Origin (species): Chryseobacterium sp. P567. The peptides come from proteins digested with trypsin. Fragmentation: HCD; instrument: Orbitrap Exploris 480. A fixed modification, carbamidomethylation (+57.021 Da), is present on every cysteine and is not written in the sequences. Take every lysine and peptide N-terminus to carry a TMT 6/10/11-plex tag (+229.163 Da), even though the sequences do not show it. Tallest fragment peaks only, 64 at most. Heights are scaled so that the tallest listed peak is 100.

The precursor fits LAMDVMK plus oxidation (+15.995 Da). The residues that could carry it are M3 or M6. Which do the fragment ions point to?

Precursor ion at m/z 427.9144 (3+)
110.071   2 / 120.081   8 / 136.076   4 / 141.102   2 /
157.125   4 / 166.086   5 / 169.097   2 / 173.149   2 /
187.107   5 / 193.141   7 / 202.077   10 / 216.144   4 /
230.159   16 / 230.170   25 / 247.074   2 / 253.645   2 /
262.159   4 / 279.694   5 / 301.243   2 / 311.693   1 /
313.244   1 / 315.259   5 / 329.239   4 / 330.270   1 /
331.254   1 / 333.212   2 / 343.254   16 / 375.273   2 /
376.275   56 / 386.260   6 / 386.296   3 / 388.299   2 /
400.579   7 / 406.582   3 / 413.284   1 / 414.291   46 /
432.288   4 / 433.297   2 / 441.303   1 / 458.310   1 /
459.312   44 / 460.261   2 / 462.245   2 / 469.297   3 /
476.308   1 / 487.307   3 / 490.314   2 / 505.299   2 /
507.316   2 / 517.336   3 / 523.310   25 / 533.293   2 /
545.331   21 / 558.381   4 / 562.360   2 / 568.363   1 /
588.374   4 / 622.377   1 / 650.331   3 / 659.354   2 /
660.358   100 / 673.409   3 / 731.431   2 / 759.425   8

Placement on M6 fits y2 at 523.310, b3 at 545.331 and b4 at 660.358; placement on M3 does not. site: M6 | peptide: LAMDVM[+15.9949]K.

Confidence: near certain, 98%
Assignments: {"y2-CH4SO^2": 230.159, "cleaved tag": 230.170, "int. MD": 247.074, "y2-NH3^2": 253.645, "y2^2": 262.159, "y3-CH4SO^2": 279.694, "y3^2": 311.693, "a1": 315.259, "b1": 343.254, "y1": 376.275, "a2": 386.296, "precursor-CH4SO^3": 406.582, "b2": 414.291, "y2-CH4SO": 459.312, "y2-H2O": 505.299, "a3": 517.336, "y2": 523.310, "b3": 545.331, "y3-CH4SO": 558.381, "y3": 622.377, "b4": 660.358, "y4-CH4SO": 673.409, "a5": 731.431, "b5": 759.425}